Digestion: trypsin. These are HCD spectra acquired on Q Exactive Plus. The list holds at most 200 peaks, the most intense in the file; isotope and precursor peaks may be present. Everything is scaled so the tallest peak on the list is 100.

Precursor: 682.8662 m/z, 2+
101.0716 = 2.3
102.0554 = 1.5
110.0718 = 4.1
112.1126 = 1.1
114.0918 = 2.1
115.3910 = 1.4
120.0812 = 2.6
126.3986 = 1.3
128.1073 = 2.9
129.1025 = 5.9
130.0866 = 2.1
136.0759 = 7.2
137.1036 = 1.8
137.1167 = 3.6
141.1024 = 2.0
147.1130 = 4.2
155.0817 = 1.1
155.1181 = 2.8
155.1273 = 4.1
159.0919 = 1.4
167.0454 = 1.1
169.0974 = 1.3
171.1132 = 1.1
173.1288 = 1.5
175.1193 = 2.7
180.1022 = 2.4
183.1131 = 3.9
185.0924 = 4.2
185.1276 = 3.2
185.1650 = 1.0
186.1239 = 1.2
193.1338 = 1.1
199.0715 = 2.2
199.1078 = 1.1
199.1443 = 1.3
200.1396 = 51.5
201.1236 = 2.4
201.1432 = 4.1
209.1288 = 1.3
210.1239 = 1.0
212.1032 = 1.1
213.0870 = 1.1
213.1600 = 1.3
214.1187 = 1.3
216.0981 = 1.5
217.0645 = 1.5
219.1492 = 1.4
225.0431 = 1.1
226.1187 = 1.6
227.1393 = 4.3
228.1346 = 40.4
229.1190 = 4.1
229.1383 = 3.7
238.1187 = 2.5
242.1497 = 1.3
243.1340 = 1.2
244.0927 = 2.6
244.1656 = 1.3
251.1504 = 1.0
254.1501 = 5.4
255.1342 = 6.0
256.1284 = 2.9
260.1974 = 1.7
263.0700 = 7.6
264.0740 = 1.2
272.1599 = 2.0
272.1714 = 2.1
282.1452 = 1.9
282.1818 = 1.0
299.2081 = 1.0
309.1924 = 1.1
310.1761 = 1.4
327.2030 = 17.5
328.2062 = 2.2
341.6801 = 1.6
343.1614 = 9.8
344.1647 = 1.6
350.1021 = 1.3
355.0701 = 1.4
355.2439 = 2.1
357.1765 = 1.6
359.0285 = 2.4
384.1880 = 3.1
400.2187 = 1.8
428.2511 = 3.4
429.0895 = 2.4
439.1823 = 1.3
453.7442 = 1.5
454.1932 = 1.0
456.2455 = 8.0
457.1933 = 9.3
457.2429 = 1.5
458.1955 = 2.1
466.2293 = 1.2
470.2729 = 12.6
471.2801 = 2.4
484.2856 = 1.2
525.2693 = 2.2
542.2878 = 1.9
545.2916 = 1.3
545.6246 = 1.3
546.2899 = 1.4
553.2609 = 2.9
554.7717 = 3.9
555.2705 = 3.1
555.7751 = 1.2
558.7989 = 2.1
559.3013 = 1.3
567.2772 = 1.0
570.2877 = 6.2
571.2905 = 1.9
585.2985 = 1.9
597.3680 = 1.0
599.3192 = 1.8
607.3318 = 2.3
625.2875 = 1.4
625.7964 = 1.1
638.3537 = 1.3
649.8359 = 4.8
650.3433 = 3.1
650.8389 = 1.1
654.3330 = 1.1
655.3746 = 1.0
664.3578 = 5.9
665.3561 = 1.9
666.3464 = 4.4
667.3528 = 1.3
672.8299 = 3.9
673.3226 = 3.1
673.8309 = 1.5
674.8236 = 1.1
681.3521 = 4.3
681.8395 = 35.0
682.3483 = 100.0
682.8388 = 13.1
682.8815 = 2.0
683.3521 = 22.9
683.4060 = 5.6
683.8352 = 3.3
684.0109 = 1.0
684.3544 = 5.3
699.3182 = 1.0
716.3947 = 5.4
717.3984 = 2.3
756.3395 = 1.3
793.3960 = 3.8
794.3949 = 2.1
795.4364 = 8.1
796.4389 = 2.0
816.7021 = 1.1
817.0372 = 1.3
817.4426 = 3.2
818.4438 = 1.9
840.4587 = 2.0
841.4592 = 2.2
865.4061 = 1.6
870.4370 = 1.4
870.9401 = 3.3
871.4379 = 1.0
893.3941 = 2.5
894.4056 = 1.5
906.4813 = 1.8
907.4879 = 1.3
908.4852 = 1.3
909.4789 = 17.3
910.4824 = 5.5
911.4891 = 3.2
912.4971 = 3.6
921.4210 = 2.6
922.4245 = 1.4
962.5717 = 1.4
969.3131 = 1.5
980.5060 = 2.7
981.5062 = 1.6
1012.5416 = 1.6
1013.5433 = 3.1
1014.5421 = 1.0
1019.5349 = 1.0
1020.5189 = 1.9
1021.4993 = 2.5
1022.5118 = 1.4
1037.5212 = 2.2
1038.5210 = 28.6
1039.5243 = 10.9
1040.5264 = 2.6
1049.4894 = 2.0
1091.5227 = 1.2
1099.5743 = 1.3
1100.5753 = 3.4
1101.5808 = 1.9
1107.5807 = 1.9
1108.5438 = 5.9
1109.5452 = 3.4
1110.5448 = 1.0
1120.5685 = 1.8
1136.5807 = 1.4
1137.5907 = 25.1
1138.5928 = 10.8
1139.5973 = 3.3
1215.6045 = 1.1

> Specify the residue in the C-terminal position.
R (arginine).

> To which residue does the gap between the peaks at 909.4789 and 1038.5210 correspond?
The gap amounts to 129.0421; the matching residue is glutamate (E) at residue mass 129.0426.

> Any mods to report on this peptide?
Yes, it bears a heavy SILAC label on R12.

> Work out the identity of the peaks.
101.0716 Imm-Q | 102.0554 Imm-E | 185.1276 y(1) | 185.1650 IV-CO internal | 200.1396 a(2) | 201.1236 VE-CO internal | 201.1432 a(2) iso1 | 210.1239 b(2)-H2O | 212.1032 PN internal | 213.1600 IV internal | 216.0981 QS internal | 228.1346 b(2) | 229.1190 VE internal | 229.1383 b(2) iso1 | 244.0927 EN internal | 254.1501 y(2)-H2O | 255.1342 y(2)-NH3 | 272.1599 y(2) | 299.2081 a(3) | 309.1924 b(3)-H2O | 310.1761 b(3)-NH3 | 327.2030 b(3) | 328.2062 b(3) iso1 | 341.6801 y(6)++ | 343.1614 VEN internal | 344.1647 VEN internal iso1 | 357.1765 ENI internal | 400.2187 y(3) | 428.2511 a(4) | 456.2455 b(4) | 553.2609 b(5)-NH3 | 570.2877 b(5) | 571.2905 b(5) iso1 | 585.2985 y(5) | 666.3464 b(6)-NH3 | 667.3528 b(6)-NH3 iso1 | 795.4364 y(7) | 796.4389 y(7) iso1 | 909.4789 y(8) | 910.4824 y(8) iso1 | 911.4891 y(8) iso2 | 912.4971 y(8) iso3 | 1020.5189 y(9)-H2O | 1021.4993 y(9)-NH3 | 1022.5118 y(9)-NH3 iso1 | 1038.5210 y(9) | 1039.5243 y(9) iso1 | 1040.5264 y(9) iso2 | 1120.5685 y(10)-NH3 | 1137.5907 y(10) | 1138.5928 y(10) iso1 | 1139.5973 y(10) iso2

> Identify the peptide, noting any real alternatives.
  NIVENIPNAQSR[Label:13C(6)15N(4)], 99%

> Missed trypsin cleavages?
No.

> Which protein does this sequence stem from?
HLH106 (SREBP, Q24146), residues 986 to 997.

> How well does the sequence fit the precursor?
Taking 682.8614 as the calculated m/z, the error equals +7.0 ppm.